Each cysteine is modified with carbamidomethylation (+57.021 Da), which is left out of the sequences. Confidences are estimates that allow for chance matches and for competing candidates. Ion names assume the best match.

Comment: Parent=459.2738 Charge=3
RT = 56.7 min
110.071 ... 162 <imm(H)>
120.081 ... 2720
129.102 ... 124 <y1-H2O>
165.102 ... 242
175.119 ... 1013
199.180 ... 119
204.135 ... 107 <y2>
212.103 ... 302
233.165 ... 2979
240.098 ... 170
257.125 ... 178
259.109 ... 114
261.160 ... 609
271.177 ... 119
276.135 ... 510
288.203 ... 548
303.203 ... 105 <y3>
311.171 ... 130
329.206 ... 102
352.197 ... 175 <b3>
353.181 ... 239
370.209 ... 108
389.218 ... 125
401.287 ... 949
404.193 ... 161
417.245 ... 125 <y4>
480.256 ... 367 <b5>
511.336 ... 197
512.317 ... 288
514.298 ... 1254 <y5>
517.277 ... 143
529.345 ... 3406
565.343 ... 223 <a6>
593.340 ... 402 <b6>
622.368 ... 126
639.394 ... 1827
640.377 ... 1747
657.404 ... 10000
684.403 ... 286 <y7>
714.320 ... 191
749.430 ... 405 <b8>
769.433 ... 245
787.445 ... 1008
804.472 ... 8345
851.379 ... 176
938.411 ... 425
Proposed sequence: TLHAGIVGLPNVGK
Estimated confidence: 90%
Other candidates: nothing close
Mods: none
Calculated monoisotopic mass: 1374.7983 Da
Mass error: +0.9 ppm
Bond coverage: 9 of 13
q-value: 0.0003
Probable co-eluting peptide: IFQQLIR/2 at m/z 459.28, with y1 175.12, b2 261.16, y2 288.20, b3 389.22, y3 401.29, b4 517.28, y4 529.35, y5 657.40, y6 804.47

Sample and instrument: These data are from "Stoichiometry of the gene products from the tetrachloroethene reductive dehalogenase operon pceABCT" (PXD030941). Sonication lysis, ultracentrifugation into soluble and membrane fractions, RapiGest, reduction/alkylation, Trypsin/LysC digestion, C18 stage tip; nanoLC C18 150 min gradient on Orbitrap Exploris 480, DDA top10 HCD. Enzyme: trypsin. These spectra were measured on Orbitrap Exploris 480.